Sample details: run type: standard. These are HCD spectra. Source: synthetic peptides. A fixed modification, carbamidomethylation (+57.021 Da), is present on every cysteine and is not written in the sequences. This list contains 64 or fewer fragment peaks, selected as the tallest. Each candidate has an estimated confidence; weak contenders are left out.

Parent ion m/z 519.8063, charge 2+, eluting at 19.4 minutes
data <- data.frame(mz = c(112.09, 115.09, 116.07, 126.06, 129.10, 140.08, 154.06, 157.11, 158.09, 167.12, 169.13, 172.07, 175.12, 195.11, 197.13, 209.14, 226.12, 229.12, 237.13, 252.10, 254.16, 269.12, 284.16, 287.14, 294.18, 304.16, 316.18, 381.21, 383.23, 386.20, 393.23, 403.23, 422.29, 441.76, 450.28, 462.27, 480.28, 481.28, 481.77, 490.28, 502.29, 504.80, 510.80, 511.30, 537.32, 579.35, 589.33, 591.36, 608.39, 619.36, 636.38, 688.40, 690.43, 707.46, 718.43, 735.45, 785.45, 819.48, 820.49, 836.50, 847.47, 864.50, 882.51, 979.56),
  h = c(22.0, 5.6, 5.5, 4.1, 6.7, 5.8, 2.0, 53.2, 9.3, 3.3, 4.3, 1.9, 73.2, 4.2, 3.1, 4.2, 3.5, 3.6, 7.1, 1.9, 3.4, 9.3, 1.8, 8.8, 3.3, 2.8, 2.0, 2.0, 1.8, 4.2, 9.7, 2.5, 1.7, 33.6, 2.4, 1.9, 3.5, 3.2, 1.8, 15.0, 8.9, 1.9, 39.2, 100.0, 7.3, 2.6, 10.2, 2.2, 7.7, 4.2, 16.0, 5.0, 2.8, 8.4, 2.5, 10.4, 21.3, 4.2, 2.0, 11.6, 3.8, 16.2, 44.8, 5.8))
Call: RPPVSVVER
P(correct): 99%
Mods: none
Intensity explained: 85%
Peak identities: {"parent-NH3++": 511.30, "y1": 175.12, "y1-H2O": 157.11, "y8": 882.51, "parent-H2O++": 510.80, "y8++": 441.76, "R-NH3 immonium": 112.09, "y7": 785.45, "b8": 864.50, "b6": 636.38, "a8": 836.50, "b7": 735.45, "y5": 589.33, "y7++": 393.23, "y1-NH3": 158.09, "y2-NH3": 287.14, "a7": 707.46, "a6": 608.39, "b5": 537.32, "b2-NH3": 237.13, "y6": 688.40, "int PV-CO": 169.13, "b6-NH3": 619.36, "y3-NH3": 386.20, "int PP": 195.11, "b8-NH3": 847.47, "int VE": 229.12, "int PPVSV": 480.28, "b2": 254.16, "int PP-CO": 167.12, "int PPV": 294.18, "int PV": 197.13, "y2": 304.16, "int PPVSVV": 579.35, "y3": 403.23, "b7-NH3": 718.43, "b4": 450.28, "int PPVS": 381.21, "int PVSV": 383.23, "int PVS": 284.16, "a4": 422.29}